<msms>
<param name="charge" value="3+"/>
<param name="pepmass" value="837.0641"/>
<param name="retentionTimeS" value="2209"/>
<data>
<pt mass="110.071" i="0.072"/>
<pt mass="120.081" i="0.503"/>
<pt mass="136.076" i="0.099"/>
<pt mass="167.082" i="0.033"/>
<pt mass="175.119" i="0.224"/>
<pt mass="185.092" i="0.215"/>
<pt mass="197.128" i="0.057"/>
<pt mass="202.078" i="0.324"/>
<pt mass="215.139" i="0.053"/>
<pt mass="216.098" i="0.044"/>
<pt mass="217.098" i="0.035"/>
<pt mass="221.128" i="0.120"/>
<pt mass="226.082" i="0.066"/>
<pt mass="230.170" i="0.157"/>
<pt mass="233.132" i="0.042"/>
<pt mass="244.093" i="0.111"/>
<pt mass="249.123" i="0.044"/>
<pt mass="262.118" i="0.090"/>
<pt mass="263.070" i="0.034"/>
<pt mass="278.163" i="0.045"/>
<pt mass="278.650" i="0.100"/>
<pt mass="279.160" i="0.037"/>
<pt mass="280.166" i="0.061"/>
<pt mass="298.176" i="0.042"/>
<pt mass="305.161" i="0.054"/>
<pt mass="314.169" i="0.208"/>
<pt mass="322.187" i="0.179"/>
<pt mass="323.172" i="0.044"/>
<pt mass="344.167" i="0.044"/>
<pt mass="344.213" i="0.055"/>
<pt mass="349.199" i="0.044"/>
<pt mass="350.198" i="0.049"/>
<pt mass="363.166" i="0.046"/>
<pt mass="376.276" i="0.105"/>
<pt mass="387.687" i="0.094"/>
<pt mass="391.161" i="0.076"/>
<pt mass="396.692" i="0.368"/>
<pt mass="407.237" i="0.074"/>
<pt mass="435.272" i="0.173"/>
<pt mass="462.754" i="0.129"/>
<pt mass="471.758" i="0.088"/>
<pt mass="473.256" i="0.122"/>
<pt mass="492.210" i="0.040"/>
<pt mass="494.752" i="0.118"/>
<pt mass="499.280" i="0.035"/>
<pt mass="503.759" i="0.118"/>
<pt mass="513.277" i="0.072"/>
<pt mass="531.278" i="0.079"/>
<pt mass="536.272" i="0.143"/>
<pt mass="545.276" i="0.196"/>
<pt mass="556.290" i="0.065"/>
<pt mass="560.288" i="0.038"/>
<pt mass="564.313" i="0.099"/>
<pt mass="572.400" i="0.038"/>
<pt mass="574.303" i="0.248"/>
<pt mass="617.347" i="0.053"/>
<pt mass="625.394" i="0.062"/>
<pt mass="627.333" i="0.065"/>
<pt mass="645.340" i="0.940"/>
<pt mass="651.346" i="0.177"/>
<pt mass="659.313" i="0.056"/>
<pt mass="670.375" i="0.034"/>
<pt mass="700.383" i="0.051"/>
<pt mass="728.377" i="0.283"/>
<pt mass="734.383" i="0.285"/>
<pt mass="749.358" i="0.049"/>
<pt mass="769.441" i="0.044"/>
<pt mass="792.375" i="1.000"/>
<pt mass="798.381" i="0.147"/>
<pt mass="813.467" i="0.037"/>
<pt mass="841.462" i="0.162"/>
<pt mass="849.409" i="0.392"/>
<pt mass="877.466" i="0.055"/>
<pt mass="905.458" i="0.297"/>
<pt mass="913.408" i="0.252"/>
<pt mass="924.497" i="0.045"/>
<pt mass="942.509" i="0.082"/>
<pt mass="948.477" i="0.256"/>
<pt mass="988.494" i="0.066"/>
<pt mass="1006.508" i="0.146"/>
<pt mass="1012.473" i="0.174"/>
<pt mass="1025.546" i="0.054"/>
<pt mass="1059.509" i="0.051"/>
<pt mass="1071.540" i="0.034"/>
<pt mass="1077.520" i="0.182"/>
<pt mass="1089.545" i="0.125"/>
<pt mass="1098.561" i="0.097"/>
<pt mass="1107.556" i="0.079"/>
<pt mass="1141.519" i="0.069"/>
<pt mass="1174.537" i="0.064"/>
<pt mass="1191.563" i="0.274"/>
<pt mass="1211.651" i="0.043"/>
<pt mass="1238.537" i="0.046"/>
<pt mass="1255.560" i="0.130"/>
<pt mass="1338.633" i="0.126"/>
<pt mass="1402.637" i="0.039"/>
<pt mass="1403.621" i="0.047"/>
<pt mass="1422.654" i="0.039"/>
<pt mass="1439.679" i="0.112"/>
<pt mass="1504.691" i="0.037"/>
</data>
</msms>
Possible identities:
1. (tmt)-NETAM(ox)LTTFNEVDM(ox)SEIFR (99%)
Molecular formula: C104[13C]4H170N25[15N]O38S2
Calculated monoisotopic mass: 2508.1715 Da
Error: -0.4 ppm
Intensity explained: 68%
Cleavages seen: 18 of 18
Explained peaks:
  175.119 y1
  322.187 y2
  435.272 y3
  564.313 y4
  651.346 y5
  798.381 y6
  913.408 y7
  1012.473 y8
  1141.519 y9
  1255.560 y10
  1402.637 y11
  344.213 b1
  473.256 b2
  574.303 b3
  645.340 b4
  792.375 b5
  905.458 b6
  1006.508 b7
  1107.556 b8
  305.161 y2-NH3
  734.383 y6-CH4SO
  849.409 y7-CH4SO
  948.477 y8-CH4SO
  1077.520 y9-CH4SO
  1191.563 y10-CH4SO
  1238.537 y10-NH3
  1338.633 y11-CH4SO
  1439.679 y12-CH4SO
  556.290 b3-H2O
  627.333 b4-H2O
  728.377 b5-CH4SO
  841.462 b6-CH4SO
  942.509 b7-CH4SO
  988.494 b7-H2O
  1089.545 b8-H2O
  617.347 a4
  877.466 a6
  197.128 internal LT-H2O
  215.139 internal LT
  216.098 internal NE-CO
  221.128 internal TF-CO
  226.082 internal NE-H2O
  244.093 internal NE
  249.123 internal TF
  262.118 internal FN
  263.070 internal DM(ox)
  363.166 internal TFN
  391.161 internal FNE
  492.210 internal TFNE
  120.081 immonium F
  230.170 intact tag

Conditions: This sample is of Chryseobacterium sp. P567 origin. Experimental condition: strain: WX1; material: cells; time: 24 h; medium: doxycycline degradation medium. Protein digestion was performed with trypsin. Fragment spectra were generated by HCD and measured on Orbitrap Exploris 480.